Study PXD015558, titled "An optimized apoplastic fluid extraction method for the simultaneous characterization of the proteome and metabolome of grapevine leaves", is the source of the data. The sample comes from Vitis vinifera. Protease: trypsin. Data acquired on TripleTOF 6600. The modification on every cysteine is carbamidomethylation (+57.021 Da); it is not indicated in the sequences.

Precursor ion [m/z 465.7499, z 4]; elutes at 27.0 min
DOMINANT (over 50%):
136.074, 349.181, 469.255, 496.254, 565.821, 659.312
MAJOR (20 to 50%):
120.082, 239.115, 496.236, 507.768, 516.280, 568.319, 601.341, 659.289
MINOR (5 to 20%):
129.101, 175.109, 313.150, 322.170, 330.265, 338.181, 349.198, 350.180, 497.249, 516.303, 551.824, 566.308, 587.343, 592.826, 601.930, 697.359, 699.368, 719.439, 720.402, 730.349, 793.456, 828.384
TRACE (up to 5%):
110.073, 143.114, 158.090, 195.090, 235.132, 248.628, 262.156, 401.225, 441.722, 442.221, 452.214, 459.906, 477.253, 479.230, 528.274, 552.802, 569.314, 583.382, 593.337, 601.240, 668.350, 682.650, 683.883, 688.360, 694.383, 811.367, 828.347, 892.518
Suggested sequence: THVGKPVPTNVAYFSSR (99%)
Modifications: none
Elemental formula: C84H130N24O24
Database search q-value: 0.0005
Precursor neutral mass: 1858.970 Da
Peak labels: imm. H at 110.07, imm. F at 120.08, imm. Y at 136.07, y1-NH3 at 158.09, b5^3 at 175.11, b2 at 239.12, y4^2 at 248.63, y2 at 262.16, int. PTN at 313.15, b3 at 338.18, y3 at 349.18, y3 M+1 at 350.18, b12^3 at 401.23, y4-NH3 at 479.23, y4 at 496.25, y4 M+1 at 497.25, b10-NH3^2 at 507.77, b10^2 at 516.28, b11^2 at 565.82, b12-NH3^2 at 592.83, b12-NH3^2 M+1 at 593.34, b12^2 at 601.34, y5 at 659.31, b7 at 719.44, y6 at 730.35